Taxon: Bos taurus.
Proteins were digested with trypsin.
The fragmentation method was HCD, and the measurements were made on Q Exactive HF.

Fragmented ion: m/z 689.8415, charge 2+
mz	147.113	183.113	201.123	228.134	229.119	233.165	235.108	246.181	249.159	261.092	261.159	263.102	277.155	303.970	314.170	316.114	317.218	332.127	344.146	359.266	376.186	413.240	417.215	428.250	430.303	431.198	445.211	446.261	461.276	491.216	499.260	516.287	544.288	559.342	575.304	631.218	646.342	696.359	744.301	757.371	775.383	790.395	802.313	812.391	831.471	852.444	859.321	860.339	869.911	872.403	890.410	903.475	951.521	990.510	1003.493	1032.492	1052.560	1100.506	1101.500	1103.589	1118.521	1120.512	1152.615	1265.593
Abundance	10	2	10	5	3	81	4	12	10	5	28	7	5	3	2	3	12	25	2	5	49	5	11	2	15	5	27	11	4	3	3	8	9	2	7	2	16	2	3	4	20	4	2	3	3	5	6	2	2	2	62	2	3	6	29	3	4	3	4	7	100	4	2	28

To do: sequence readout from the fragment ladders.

The neutral mass is 1377.668 Da for the 2+ precursor at m/z 689.8415.

Series: y; read from: C-terminus; start: water plus a proton (19.018):
y1 147.113: +128.095 = K
y3 317.218: +170.105 = perhaps A + V, or G + L/I (order unknown)
y4 446.261: +129.043 = E
y5 575.304: +129.043 = E
y6 646.342: +71.038 = A
y7 775.383: +129.041 = E
y8 890.410: +115.027 = D
y9 1003.493: +113.083 = L/I
y10 1118.521: +115.028 = D
y11 1265.593: +147.072 = F
Taking the last y ion from MH+ leaves 113.08 = L/I

The b ladder begins at 1.007 (a proton) and is read from the N-terminus:
b2 261.159: +260.152 = perhaps F + L/I (order unknown)
b3 376.186: +115.027 = D

Putting the steps together: LFDLDEAEE<170.105>K. This is not a full sequence. I and L are not distinguished.

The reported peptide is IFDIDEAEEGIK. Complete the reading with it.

170.105 = GI (calculated 170.106)
The peptide's calculated mass is 1377.666 Da.

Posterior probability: 99%
Peak assignments: 1118.52: y_10; 233.17: a_2; 890.41: y_8; 376.19: b_3; 1003.49: y_9; 1265.59: y_11; 261.16: b_2; 775.38: y_7; 646.34: y_6; 317.22: y_3; 446.26: y_4; 147.11: y_1; 201.12: int DI-CO; 575.30: y_5; 263.10: int FD; 235.11: int FD-CO; 1101.50: y_10-NH3; 757.37: y_7-H2O; 491.22: int FDID; 316.11: int DEA; 229.12: int DI; 1100.51: y_10-H2O; 428.25: y_4-H2O; 344.15: int DID; 872.40: y_8-H2O